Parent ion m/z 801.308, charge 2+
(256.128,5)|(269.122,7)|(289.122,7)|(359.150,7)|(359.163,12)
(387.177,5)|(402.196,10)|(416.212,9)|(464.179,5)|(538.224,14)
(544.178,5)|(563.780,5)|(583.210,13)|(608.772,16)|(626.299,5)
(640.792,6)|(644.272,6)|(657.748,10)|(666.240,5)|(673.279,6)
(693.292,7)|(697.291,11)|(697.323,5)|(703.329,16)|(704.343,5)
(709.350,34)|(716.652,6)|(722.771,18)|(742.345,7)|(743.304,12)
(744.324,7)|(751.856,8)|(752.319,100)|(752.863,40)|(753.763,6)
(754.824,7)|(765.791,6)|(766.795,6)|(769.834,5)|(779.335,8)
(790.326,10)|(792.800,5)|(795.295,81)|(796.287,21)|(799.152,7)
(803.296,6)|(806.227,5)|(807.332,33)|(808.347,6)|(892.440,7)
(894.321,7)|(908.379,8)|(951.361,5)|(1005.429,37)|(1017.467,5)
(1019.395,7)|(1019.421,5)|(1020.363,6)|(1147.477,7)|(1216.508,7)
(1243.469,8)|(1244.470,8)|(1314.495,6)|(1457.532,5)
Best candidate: ASEAAS(ph)PLPDS(ph)PGDK
How sure: firm
Elemental formula: C60H98N16O31P2; Intensity explained: 53%; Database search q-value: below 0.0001; From protein: Tensin-3 (TNS3, Q68CZ2); Residues: 1144-1158; Neutral mass: 1600.601 Da
Peak labels: 416.212 (y4), 583.210 (y5), 795.295 (y7), 908.379 (y8), 1005.429 (y9), 1243.469 (y11), 1314.495 (y12), 657.748 (y12^2+), 765.791 (y14^2+), 359.150 (b4), 807.332 (b8), 1019.421 (b10), 697.323 (y7-98), 1216.508 (y12-98), 608.772 (y12-98^2+), 673.279 (y13-98^2+), 709.350 (b8-98), 779.335 (a8), 752.319 (prec-98^2+), 792.800 (prec-17^2+), 1244.470 (y11 iso1)

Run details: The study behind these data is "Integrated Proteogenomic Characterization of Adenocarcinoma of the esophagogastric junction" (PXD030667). Taxon: Homo sapiens. Peptides were produced with trypsin as the protease. Note that the instrument was autoflex.